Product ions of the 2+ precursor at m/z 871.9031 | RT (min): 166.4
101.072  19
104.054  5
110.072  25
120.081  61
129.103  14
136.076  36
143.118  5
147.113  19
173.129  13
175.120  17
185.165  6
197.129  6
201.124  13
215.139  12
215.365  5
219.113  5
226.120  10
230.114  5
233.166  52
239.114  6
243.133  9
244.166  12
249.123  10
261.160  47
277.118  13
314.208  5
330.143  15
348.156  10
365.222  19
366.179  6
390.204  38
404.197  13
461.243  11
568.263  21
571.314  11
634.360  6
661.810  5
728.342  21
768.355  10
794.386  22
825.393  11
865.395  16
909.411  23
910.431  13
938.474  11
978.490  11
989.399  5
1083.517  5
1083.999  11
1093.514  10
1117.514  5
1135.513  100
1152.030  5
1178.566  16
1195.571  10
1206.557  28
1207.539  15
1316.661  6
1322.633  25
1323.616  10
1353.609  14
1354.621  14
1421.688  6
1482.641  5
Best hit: FLEFAPEN(+0.98)C(+57.02)TSWIK
Reliability: probable
Precursor mass error: -6.0 ppm; Explained intensity: 55%; Bond coverage: 8 of 13; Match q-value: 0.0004; Order taken from the database: F1-L2, P6-E7, T10-I13
Peak assignments: 1135.513: y9, 120.081: imm. F, 233.166: a2, 261.160: b2, 390.204: b3, 1206.557: y10, 909.411: y7, 794.386: y6, 568.263: y9^2+, 147.113: y1, 330.143: int. EFA-H2O, 1354.621: y11 isotope, 129.103: y1-H2O, 1353.609: y11, 277.118: int. EF, 215.139: int. LE-CO, 461.243: int. LEFA, 249.123: int. EF-CO, 348.156: int. EFA, 243.133: int. LE, 634.360: y5, 1117.514: y9-H2O, 1482.641: y12, 219.113: int. FA

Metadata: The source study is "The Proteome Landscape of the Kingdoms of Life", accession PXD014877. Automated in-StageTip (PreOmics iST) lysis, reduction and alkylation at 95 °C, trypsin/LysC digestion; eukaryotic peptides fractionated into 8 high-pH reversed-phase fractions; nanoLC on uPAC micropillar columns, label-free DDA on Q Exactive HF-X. Sample conditions: organism: Gallus gallus; fraction: high-pH fraction 7. enzyme=trypsin. Frag. method: HCD.